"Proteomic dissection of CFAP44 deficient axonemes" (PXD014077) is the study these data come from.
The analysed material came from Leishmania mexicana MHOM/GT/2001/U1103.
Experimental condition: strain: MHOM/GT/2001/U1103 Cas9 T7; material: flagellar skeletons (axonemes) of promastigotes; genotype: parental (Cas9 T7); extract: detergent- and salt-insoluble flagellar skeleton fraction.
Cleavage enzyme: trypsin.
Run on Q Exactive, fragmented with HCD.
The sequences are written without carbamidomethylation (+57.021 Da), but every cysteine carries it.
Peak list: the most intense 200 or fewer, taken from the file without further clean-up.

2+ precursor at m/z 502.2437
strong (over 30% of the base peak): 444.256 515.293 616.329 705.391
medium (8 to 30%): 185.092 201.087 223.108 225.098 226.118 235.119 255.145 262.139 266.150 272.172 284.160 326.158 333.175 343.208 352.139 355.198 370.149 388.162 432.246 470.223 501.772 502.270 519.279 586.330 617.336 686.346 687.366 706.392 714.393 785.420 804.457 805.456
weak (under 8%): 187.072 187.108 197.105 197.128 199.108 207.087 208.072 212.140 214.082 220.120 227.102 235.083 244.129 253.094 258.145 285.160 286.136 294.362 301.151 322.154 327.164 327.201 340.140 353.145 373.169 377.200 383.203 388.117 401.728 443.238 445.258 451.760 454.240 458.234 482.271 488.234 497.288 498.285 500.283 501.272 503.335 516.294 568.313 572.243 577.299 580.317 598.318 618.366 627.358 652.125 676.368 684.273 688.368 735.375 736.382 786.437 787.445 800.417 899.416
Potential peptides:
- YSHPSVADK, fairly high
Calculated mass: 1002.4771 Da
Precursor mass error: -4.2 ppm
Cleavages seen: 6 of 8
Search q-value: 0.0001
Protein match: Clathrin heavy chain (LMXM_36_1630, E9AST4)
Neutral mass: 1002.473 Da
Peak labels: a2+ (223.11), y2-H2O+ (244.13), int. SVA (258.15), y2+ (262.14), int. PSV-H2O (266.15), int. PSV (284.16), y3+ (333.18), int. PSVA (355.20), b3-H2O+ (370.15), int. SVAD (373.17), y7++ (377.20), b3+ (388.16), y4+ (432.25), int. PSVAD (470.22), y5+ (519.28), b5+ (572.24), y6-H2O+ (598.32), y6+ (616.33), y6+ 13C (617.34), y7-H2O+ (735.38)